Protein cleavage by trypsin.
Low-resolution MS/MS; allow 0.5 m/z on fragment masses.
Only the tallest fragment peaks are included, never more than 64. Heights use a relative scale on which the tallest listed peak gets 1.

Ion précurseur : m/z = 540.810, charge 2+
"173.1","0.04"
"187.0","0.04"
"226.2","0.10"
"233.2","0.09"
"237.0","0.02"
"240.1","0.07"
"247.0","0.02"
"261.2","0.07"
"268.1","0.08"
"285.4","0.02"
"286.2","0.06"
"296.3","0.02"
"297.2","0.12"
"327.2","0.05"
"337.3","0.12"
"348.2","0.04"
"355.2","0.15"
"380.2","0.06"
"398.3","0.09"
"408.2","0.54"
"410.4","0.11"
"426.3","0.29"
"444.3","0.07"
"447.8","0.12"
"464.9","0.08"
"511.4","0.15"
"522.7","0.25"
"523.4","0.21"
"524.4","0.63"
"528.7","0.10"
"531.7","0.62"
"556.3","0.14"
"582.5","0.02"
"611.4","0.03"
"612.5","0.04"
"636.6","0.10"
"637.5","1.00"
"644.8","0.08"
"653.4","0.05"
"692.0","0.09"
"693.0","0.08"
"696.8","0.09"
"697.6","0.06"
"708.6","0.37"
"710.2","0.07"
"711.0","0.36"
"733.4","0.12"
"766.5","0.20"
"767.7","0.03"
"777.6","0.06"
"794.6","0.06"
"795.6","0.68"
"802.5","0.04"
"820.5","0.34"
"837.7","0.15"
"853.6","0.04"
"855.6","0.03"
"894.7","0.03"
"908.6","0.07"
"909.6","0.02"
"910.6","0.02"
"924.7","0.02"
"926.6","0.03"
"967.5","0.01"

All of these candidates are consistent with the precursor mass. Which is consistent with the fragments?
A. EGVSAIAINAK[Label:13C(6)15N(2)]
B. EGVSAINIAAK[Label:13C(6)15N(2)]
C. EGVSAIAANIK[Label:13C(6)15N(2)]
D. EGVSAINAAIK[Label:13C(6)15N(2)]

B, i.e. EGVSAINIAAK[Label:13C(6)15N(2)].

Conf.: 0.99
Fragment matches: 226.2 = y2+, 297.2 = y3+, 410.4 = y4+, 524.4 = y5+, 637.5 = y6+, 708.6 = y7+, 795.6 = y8+, 398.3 = y8++, 894.7 = y9+, 447.8 = y9++, 187.0 = b2+, 286.2 = b3+, 444.3 = b5+, 855.6 = b9+, 926.6 = b10+, 777.6 = y8-H2O+, 268.1 = b3-H2O+, 426.3 = b5-H2O+, 653.4 = b7-H2O+, 766.5 = b8-H2O+, 908.6 = b10-H2O+, 355.2 = b4-H2O+ or y7++, 531.7 = precursor-H2O++